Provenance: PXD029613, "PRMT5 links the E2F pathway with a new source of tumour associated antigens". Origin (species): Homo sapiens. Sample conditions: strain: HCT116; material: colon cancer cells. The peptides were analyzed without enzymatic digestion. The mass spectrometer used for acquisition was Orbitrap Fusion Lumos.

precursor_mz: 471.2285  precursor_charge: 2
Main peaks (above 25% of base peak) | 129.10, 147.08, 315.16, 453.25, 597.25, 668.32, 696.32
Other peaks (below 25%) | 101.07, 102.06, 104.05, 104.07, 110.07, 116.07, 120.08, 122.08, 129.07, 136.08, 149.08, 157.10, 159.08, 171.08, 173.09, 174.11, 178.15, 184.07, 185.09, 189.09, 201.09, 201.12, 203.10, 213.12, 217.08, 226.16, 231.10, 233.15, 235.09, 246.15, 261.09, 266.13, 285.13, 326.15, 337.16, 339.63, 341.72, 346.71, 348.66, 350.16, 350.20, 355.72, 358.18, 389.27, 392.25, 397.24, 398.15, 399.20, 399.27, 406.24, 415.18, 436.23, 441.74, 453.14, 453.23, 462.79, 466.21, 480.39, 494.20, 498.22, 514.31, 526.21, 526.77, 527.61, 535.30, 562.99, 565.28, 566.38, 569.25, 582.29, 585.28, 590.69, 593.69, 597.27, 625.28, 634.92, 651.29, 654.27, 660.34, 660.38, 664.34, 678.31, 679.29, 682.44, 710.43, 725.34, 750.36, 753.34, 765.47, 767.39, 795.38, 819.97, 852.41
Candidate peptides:
#1 MEHQAVVGA | 99%
Modifications: none
Calculated mass: 940.4437 Da
Error: -1.3 ppm
Matched intensity: 49%
Precursor neutral mass: 940.442 Da
Order not shown by the fragments: M1-E2
Labelled peaks:
b6	696.32
b5	597.25
y2	147.08
a6	668.32
b7	795.38
b4	526.21
y3	246.15
b3	398.15
immonium H	110.07
int(HQAV)	436.23
a7	767.39
immonium Q	101.07
a5	569.25
b6-NH3	679.29
y2-H2O	129.07
b8	852.41
immonium M	104.05
int(HQA)	337.16
b6^2+	348.66
immonium E	102.06
y7-NH3	664.34
b6-H2O	678.31
int(EHQA)	466.21
b2	261.09
a4	498.22